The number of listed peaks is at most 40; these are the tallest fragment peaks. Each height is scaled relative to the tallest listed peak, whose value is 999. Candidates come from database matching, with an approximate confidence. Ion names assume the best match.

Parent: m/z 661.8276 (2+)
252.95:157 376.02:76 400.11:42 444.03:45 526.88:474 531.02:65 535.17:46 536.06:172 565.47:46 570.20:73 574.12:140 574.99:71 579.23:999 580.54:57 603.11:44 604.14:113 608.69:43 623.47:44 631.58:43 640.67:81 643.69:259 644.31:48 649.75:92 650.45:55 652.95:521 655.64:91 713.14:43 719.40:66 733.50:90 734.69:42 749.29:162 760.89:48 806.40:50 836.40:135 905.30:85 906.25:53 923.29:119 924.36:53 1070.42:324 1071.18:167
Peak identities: 652.95 (p-H2O 2+), 1070.42 (b8), 749.29 (b5), 252.95 (y2), 574.12 (y5), 836.40 (b6), 923.29 (b7), 905.30 (b7-H2O), 650.45 (b4), 924.36 (b7 13C), 906.25 (b7-H2O 13C), 535.17 (b3), 400.11 (y3)
Sequence: (+229.16)-AAYDVSSFSF, probability 99%
Chemical formula: C59[13C]4H88N11[15N]O19
Theoretical neutral mass: 1321.6393 Da
Share of listed intensity explained: 35%
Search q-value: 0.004
Observed mass: 1321.641 Da
Specificity: one end was not made by the enzyme
Order not fixed by the main ion series: A1-Y3, S9-F10

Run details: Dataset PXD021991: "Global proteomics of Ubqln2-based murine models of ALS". Organisms in this study: Homo sapiens and Mus musculus. Sample conditions: material: hippocampus; tmt channels: Ubqln2 knockout and wild type littermates mixed; method: TMT10-plex SPS-MS3, Orbitrap Fusion; fraction: 7. Protease: trypsin. Fragmentation used: CID. Fragment masses are of low resolution, good to about 0.5 m/z.